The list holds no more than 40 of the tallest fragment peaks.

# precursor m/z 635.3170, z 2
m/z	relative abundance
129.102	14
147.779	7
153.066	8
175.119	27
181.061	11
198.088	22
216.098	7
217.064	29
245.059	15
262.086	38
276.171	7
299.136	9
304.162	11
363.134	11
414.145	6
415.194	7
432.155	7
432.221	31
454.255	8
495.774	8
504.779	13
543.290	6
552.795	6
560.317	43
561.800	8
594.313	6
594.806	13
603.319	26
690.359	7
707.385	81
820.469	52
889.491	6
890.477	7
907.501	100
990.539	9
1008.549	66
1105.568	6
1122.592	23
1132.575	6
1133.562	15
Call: M[Oxidation]NTSLFKQER
Confidence in the match: 0.99
Other possibilities: none found
Calculated mass: 1268.6183 Da
Share of listed intensity explained: 85%
Observed mass: 1268.619 Da
Order taken from the database: none
Peak annotations:
175.119	y1
198.088	b2-64
216.098	int NT
245.059	b2-17
262.086	b2
276.171	int FK
299.136	b3-64
304.162	y2
363.134	b3
415.194	y3-17
432.155	b4-18
432.221	y3
454.255	y7(2+)
495.774	y8-18(2+)
504.779	y8(2+)
543.290	y4-17
552.795	y9-18(2+)
560.317	y4
561.800	y9(2+)
603.319	prec-64(2+)
690.359	y5-17
707.385	y5
820.469	y6
889.491	y7-18
890.477	y7-17
907.501	y7
990.539	y8-18
1008.549	y8
1105.568	y9-17
1122.592	y9

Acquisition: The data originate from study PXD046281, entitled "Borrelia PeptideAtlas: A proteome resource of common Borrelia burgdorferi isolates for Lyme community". The sample comes from Borreliella burgdorferi.